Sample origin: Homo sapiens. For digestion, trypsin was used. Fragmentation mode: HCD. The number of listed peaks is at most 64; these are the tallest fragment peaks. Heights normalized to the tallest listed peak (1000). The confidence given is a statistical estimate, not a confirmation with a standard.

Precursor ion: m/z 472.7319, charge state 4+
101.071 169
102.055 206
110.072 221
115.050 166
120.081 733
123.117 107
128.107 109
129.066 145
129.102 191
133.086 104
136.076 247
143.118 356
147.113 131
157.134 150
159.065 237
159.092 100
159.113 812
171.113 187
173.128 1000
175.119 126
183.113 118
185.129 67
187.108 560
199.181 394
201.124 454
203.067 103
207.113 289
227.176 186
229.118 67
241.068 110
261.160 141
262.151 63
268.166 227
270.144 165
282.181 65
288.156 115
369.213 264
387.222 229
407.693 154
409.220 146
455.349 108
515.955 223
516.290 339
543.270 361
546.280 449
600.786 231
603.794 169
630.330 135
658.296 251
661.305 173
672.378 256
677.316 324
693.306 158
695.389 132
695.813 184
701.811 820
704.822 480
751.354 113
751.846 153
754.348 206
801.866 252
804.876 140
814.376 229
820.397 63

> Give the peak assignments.
175.119 (y(1) +R); 262.151 (y(2) +S); 409.220 (y(3) +F); 546.280 (y(4) +H); 677.316 (y(5) +M); 814.376 (y(6) +H); 407.693 (y(6) 2+); 543.270 (y(9) 2+ +GTL); 600.786 (y(10) 2+ +D); 658.296 (y(11) 2+ +D); 701.811 (y(12) 2+ +S); 751.354 (y(13) 2+ +V); 801.866 (y(14) 2+ +T); 187.108 (b(2) +VS); 387.222 (b(4) +VT); 693.306 (y(12)-NH3 2+); 268.166 (b(3)-H2O); 369.213 (b(4)-H2O); 804.876 (b(15)-H2O 2+); 159.113 (a(2)); 173.128 (int. VT-CO); 183.113 (int. VT-H2O); 201.124 (int. VT); 203.067 (int. SD); 270.144 (int. SVT-H2O); 288.156 (int. SVT); 110.072 (imm H); 120.081 (imm F)

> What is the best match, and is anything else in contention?
VSVTVSDDGTLHMHFSR (0.99)

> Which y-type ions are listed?
y1, y2, y3, y4, y5, y6, y9, y10, y11, y12, y13 and y14.